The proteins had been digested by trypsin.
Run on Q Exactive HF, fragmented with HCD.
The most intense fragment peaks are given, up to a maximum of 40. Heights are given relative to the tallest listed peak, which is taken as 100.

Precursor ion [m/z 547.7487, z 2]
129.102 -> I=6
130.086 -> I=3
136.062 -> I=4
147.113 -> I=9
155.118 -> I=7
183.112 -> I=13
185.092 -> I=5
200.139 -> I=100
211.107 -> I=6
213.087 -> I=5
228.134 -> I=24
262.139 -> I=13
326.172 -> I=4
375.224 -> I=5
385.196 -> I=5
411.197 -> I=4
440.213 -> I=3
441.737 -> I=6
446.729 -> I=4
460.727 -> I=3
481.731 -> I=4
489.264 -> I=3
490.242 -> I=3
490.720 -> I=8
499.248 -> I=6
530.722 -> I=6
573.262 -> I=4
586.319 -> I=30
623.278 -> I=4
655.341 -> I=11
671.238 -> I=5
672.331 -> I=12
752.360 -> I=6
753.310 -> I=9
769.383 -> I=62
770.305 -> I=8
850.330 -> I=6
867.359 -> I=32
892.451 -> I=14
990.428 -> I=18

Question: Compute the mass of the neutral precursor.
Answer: Neutral mass: 1093.483 Da; formula: (m/z − 1.00728) × 2.

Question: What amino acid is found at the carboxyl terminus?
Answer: Lysine (K).

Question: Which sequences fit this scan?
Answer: NLNS(ph)PNLDK (0.99)

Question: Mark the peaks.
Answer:
- y1-H2O, 129.102
- y1-NH3, 130.086
- y1, 147.113
- a2, 200.139
- b2-NH3, 211.107
- b2, 228.134
- y2, 262.139
- y3, 375.224
- y7-H3PO4²⁺, 385.196
- b4-H3PO4, 411.197
- PNLD internal, 440.213
- y8-H3PO4²⁺, 441.737
- y4, 489.264
- y8²⁺, 490.720
- y5, 586.319
- y6-H3PO4, 655.341
- y6, 753.310
- y7-H3PO4, 769.383
- y7-NH3, 850.330
- y7, 867.359

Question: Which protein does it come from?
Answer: PhoP/Q and low Mg2+ inducible outer membrane protein H1 (oprH, G3XD11), residues 47 to 55.